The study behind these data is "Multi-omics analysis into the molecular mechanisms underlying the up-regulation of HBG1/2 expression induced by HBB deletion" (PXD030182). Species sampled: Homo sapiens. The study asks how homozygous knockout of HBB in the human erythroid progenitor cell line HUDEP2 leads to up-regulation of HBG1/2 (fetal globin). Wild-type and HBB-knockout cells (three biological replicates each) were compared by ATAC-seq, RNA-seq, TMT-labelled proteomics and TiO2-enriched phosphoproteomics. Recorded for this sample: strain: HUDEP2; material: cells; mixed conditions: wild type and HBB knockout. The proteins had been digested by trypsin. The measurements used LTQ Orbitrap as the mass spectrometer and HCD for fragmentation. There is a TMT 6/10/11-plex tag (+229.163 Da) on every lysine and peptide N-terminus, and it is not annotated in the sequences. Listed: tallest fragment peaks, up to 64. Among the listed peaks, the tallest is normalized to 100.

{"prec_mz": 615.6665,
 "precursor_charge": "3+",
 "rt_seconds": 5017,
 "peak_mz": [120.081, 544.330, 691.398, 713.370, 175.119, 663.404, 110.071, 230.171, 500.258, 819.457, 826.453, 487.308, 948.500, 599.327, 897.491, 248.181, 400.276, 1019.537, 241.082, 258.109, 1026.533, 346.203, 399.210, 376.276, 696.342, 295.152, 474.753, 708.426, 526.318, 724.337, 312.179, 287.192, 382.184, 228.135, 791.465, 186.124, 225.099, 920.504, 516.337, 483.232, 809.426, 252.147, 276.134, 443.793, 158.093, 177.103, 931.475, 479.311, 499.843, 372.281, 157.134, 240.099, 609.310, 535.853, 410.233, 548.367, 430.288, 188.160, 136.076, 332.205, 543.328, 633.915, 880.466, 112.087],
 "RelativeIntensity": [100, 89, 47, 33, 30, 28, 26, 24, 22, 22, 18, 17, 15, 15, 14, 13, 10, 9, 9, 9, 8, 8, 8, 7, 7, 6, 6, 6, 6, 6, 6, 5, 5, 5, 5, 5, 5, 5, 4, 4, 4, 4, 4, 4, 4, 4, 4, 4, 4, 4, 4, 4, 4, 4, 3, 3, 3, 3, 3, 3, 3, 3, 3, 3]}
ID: GLSGFQEALNVTSHR
Conf.: high, 99%
PTMs: only the fixed ones; Chemical formula: C77[13C]4H130N23[15N]O25; Intensity explained: 85%; Cleavages seen: 14 of 14; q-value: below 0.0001; Source protein: TRAF2 and NCK-interacting protein kinase (TNIK, Q9UKE5); Taxon: Homo sapiens; Stretches of unproven order: none
Fragment matches:
110.071 → immonium H
112.087 → immonium R-NH3
120.081 → immonium F
158.093 → y1-NH3+
175.119 → y1+
225.099 → int. SH
228.135 → int. LN
230.171 → whole tag
240.099 → int. QE-H2O
258.109 → int. QE
276.134 → int. FQ
287.192 → b1+
295.152 → y2-NH3+
312.179 → y2+
372.281 → a2+
382.184 → y3-NH3+
399.210 → y3+
400.276 → b2+
483.232 → y4-NH3+
487.308 → b3+
500.258 → y4+
516.337 → a4+
526.318 → b4-H2O+
544.330 → b4+
599.327 → y5+
663.404 → a5+
691.398 → b5+
696.342 → y6-NH3+
713.370 → y6+
791.465 → a6+
809.426 → y7-NH3+
819.457 → b6+
826.453 → y7+
880.466 → y8-NH3+
897.491 → y8+
920.504 → a7+
931.475 → b7-NH3+
948.500 → b7+
1019.537 → b8+
1026.533 → y9+